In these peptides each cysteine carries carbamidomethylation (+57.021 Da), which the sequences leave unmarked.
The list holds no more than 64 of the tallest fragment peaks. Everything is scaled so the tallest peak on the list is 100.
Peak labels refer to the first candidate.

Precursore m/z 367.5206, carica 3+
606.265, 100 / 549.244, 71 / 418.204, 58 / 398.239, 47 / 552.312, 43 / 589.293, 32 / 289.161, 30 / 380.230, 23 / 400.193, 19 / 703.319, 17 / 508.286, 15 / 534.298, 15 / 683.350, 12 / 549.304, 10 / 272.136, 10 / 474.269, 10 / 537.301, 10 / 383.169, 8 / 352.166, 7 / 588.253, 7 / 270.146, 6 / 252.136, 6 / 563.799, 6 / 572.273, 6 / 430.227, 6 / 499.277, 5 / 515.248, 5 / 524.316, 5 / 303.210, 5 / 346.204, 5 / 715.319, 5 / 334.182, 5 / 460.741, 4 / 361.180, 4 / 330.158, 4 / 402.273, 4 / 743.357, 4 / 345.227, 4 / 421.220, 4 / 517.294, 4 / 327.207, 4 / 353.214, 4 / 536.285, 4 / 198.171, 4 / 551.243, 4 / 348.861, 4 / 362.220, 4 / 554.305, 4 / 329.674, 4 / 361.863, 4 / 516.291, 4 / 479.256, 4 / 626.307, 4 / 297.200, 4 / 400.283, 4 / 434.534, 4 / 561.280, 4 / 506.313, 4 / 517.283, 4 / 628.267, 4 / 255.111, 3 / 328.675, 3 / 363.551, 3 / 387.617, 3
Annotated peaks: 270.146 = internal PAT, 272.136 = y2-NH3, 289.161 = y2, 352.166 = y6++, 380.230 = b4-H2O, 398.239 = b4, 400.193 = y3-H2O, 418.204 = y3, 524.316 = a6, 534.298 = b6-H2O, 549.244 = y4, 552.312 = b6, 588.253 = y5-H2O, 606.265 = y5, 683.350 = b7, 703.319 = y6
Putative peptide: KPATPGMENR (prob. 99%)
PTMs: none
Theoretical neutral mass: 1099.5444 Da
Bond coverage: 5 of 9
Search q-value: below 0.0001
Precursor neutral mass: 1099.540 Da

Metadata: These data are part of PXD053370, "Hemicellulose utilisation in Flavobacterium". The sample was prepared from Flavobacterium sp. F52. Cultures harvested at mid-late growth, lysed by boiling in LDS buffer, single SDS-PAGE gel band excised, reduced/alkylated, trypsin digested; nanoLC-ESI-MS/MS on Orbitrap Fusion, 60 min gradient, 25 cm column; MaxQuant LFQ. Experimental condition: strain: DSM2064 (UW101); material: whole cells; medium: minimal A medium with glucose. Peptides were generated by digestion with trypsin. Recorded on Orbitrap Fusion.